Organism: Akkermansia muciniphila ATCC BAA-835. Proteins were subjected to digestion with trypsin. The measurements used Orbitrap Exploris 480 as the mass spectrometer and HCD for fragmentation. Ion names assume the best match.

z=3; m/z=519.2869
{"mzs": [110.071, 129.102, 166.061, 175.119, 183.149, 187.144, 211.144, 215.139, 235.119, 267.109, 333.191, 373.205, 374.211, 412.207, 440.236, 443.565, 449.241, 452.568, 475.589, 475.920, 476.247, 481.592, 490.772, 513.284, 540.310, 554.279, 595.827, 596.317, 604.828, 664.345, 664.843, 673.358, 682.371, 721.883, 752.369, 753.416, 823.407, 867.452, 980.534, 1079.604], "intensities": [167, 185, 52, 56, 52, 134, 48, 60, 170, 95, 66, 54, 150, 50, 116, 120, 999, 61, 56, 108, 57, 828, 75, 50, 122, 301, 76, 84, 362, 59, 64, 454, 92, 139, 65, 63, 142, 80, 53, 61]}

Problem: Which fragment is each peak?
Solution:
- 449.241: y11^3+
- 481.592: y12^3+
- 673.358: y11^2+
- 604.828: y10^2+
- 554.279: y4
- 235.119: PH internal
- 110.071: H immonium
- 721.883: y12^2+
- 540.310: y9^2+
- 440.236: y3
- 267.109: HE internal
- 682.371: y5
- 596.317: y10-17^2+
- 867.452: y7
- 595.827: y10-18^2+
- 490.772: y8^2+
- 664.843: y11-17^2+
- 753.416: y6
- 1079.604: y9
- 664.345: y11-18^2+
- 175.119: y1
- 980.534: y8
- 183.149: a2
- 513.284: precursor-18^3+
- 211.144: b2

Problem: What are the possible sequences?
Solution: IPHEVLNAKNHQR, probability 0.99